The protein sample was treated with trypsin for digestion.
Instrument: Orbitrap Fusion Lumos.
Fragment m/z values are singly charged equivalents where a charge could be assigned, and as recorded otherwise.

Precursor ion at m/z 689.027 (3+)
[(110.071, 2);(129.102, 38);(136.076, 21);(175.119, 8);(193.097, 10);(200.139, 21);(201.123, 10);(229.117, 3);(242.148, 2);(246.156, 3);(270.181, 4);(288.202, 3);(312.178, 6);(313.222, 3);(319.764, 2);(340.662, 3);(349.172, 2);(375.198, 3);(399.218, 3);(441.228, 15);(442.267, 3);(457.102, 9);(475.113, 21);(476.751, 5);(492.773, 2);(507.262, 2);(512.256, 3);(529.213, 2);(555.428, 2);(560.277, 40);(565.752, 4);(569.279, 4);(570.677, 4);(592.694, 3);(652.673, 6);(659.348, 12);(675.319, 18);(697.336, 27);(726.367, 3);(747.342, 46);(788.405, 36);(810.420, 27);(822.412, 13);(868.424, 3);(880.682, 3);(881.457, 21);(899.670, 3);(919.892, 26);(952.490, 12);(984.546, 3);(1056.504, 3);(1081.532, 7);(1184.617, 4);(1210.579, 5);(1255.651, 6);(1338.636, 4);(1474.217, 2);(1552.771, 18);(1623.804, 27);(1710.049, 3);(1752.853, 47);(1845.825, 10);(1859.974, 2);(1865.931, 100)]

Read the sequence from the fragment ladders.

The 3+ precursor ion, m/z 689.027, has neutral mass 2064.059 Da.

y fragments, read from the C-terminus, starting with one water and one proton (19.018):
y1 175.119: +156.101 = R
y2 312.178: +137.059 = H
y4 569.279: +257.101 = a gap, perhaps A + W, or C(+57.02) + P, or E + Q
y5 697.336: +128.057 = Q
y6 810.420: +113.084 = L/I
y7 881.457: +71.037 = A
y8 952.490: +71.033 = A
y9 1081.532: +129.042 = E
y10 1210.579: +129.047 = E
y11 1338.636: +128.057 = Q
y13 1552.771: +214.135 = a gap, perhaps L/I + T
y14 1623.804: +71.033 = A
y15 1752.853: +129.049 = E
y16 1865.931: +113.078 = L/I
Mass difference, last y ion to MH+: 199.14 = a gap, perhaps A + K

b series, N-terminal residue first, counted from a proton (1.007):
b2 200.139: +199.132 = a gap, perhaps A + K
b3 313.222: +113.083 = L/I
b4 442.267: +129.045 = E
b 1184.617: +742.350 = an unassigned stretch
b 1255.651: +71.034 = A

So far the sequence reads {199.132}LEA{214.135}QEEAALQ{257.101}HR, with masses in place of the unread parts. L is written for L/I.

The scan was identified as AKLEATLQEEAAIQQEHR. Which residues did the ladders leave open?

199.132 = AK (calculated 199.132)
214.135 = TL (calculated 214.132)
257.101 = QE (calculated 257.101)
Its calculated mass is 2064.060 Da, and the precursor gives 2064.059.

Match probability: 99%
Matched peaks: 175.119 (y1), 312.178 (y2), 569.279 (y4), 697.336 (y5), 349.172 (y5^2), 810.420 (y6), 881.457 (y7), 952.490 (y8), 476.751 (y8^2), 1081.532 (y9), 1210.579 (y10), 1338.636 (y11), 726.367 (y12^2), 1552.771 (y13), 1623.804 (y14), 1752.853 (y15), 1865.931 (y16), 200.139 (b2), 313.222 (b3), 442.267 (b4), 492.773 (b9^2), 1184.617 (b11), 1255.651 (b12), 340.662 (y5-NH3^2), 868.424 (y15-NH3^2), 242.148 (internal LQ), 110.071 (immonium H)